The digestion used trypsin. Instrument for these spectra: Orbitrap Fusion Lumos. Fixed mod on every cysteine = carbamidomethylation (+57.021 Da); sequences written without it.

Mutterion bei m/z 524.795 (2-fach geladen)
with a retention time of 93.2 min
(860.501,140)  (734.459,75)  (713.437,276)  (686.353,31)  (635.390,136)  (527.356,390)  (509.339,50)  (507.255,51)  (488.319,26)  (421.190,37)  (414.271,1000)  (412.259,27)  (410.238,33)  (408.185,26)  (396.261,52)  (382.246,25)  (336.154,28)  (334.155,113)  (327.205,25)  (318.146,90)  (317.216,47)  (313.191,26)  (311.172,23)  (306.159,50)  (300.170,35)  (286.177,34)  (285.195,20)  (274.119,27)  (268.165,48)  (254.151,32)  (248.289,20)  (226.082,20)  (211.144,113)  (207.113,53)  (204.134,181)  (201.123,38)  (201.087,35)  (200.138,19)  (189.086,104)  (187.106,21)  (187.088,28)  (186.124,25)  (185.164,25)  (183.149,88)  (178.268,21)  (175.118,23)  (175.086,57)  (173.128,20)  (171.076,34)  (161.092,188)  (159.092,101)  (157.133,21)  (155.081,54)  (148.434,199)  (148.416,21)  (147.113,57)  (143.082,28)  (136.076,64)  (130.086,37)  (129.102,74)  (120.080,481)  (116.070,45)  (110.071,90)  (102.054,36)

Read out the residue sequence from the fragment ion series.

The precursor m/z of 524.795 at charge 2+ translates to a neutral mass of 1047.575 Da.

For the y series, read from the C-terminus and start from water plus a proton (19.018):
y1 147.113: +128.095 = K
y2 204.134: +57.021 = G
y3 317.216: +113.082 = L/I
y4 414.271: +97.055 = P
y5 527.356: +113.085 = L/I
y6 713.437: +186.081 = W
y7 860.501: +147.064 = F
From the last y ion to the intact peptide (MH+): 188.08 = a gap (could be G + M, or S + T, in either order)

Starting from a proton (1.007), the b series reads from the N-terminus:
b2 189.086: +188.079 = a gap (could be G + M, or S + T, in either order)
b3 336.154: +147.068 = F

That gives <188.079>FWLPLGK; these steps do not settle the rest. L = Leu or Ile.

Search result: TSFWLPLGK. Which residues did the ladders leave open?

188.079 = TS (calculated 188.080)
Peptide mass: 1047.575 Da (calculated).

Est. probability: 99%
Explained peaks:
  147.113 y1 +K
  204.134 y2 +G
  317.216 y3 +L
  414.271 y4 +P
  527.356 y5 +L
  713.437 y6 +W
  860.501 y7 +F
  189.086 b2 +TS
  336.154 b3 +F
  129.102 y1-H2O
  130.086 y1-NH3
  186.124 y2-H2O
  187.106 y2-NH3
  396.261 y4-H2O
  171.076 b2-H2O
  318.146 b3-H2O
  161.092 a2
  183.149 internal LP-CO
  211.144 internal LP
  268.165 internal PLG
  300.170 internal WL
  306.159 internal FW-CO
  334.155 internal FW
  120.080 immonium F
  159.092 immonium W